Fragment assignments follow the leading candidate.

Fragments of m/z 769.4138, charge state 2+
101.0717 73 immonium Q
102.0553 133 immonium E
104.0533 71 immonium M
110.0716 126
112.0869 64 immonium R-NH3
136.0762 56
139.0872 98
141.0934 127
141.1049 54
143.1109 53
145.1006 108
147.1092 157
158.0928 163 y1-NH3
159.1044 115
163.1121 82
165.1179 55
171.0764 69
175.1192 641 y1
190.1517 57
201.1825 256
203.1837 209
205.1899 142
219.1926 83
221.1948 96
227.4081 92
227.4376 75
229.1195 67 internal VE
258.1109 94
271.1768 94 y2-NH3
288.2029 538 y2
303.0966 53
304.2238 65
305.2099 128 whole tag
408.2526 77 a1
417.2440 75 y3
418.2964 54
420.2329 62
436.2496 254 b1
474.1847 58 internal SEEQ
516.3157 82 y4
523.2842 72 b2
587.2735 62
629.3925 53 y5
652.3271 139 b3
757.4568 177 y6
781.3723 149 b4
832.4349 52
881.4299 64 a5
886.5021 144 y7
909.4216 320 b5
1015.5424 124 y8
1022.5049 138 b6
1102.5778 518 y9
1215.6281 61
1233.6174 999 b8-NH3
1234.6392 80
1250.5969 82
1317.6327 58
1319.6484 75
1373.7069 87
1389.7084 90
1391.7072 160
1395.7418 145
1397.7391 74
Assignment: (itraq8)-MSEEQLVELR [confident]
Mods: an iTRAQ 8-plex tag on the N-terminus; Molecular formula: C58[13C]7H112N17[15N]O22S; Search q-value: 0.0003

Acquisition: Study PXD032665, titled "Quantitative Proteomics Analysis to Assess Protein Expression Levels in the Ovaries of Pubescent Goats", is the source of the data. This one is from Capra hircus. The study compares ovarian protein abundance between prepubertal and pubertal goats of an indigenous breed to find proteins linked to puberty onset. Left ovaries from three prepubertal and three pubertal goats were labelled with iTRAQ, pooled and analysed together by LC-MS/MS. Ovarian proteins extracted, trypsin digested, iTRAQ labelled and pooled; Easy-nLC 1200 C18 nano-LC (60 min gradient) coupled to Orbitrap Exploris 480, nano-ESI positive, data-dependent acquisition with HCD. Sample conditions: strain: Anhui white goat; material: ovary; itraq mix: prepubertal and pubertal ovaries. Digestion was done with trypsin.